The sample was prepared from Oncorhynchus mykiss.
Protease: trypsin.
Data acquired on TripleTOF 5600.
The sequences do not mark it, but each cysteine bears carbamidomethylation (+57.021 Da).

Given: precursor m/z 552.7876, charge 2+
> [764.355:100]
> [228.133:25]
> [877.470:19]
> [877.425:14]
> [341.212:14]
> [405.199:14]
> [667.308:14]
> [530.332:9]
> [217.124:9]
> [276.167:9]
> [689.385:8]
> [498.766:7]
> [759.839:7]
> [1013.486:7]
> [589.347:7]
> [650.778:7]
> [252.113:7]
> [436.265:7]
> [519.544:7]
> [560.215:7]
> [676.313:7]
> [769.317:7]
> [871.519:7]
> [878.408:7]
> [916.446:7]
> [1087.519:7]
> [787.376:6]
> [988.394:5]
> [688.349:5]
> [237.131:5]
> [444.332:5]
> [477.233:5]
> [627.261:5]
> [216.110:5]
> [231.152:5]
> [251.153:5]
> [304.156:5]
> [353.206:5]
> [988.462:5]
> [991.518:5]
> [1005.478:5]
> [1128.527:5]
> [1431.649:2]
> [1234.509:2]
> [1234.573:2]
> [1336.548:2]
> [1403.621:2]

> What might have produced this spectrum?
NILPFDETR
Est. probability: 0.95

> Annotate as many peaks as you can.
228.133: b2, 252.113: y4-NH3^2, 276.167: y2, 341.212: b3, 667.308: y5, 764.355: y6, 877.425: y7

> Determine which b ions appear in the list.
b2 and b3.

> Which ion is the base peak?
The peak at m/z 764.355 is the ion y6, which here means the last 6 residues (PFDETR), charge 1+.

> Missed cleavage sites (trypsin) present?
None were missed.

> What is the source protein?
Tyrosine-protein phosphatase non-receptor type (A0A8C7SAP4), residues 309 to 317 (other genes whose proteins hold it: 11).